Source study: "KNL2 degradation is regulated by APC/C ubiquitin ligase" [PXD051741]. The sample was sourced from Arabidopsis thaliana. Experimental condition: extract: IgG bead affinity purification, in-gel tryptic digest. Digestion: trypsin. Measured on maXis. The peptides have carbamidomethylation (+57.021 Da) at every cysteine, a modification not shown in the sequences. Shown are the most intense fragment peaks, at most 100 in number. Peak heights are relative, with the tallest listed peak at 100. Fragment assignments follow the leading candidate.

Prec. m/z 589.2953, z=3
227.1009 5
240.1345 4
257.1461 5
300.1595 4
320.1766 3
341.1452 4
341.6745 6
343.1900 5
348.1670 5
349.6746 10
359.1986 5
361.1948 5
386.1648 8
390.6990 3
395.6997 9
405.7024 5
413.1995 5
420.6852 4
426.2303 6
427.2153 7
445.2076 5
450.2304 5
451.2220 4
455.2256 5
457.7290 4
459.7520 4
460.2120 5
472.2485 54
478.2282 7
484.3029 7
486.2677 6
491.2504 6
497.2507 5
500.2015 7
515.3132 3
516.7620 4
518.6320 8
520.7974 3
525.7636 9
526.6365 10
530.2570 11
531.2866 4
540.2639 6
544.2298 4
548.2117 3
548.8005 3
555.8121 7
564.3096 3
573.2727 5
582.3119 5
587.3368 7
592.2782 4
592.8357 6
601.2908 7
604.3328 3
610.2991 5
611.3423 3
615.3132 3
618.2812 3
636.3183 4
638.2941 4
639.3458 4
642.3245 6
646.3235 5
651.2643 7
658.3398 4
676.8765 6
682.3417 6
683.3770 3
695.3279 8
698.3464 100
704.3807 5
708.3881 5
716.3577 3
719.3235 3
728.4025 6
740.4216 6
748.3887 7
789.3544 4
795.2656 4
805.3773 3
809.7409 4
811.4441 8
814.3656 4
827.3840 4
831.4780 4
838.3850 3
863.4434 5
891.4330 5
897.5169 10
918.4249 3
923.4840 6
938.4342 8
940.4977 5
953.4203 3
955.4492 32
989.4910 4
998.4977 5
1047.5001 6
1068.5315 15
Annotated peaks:
472.2485 y4
601.2908 y5 +E
698.3464 y6 +P
349.6746 y6^2
811.4441 y7 +L
486.2677 b4
615.3132 b5 +E
827.3840 b7 +PD
955.4492 b8 +Q
478.2282 b8^2
1068.5315 b9 +L
455.2256 y4-17
695.3279 b6-17
348.1670 b6-17^2
938.4342 b8-17
525.7636 b9-18^2
227.1009 internal EP
341.1452 internal PDQ
Leading candidate: KKNDEPDQLPEPAER
How sure: very strong
Modifications: none | Mass error: -0.1 ppm | Bonds covered: 7 of 14 | Observed mass: 1764.864 Da | Residues whose order the peaks leave open: K1-D4, P6-D7, P12-R15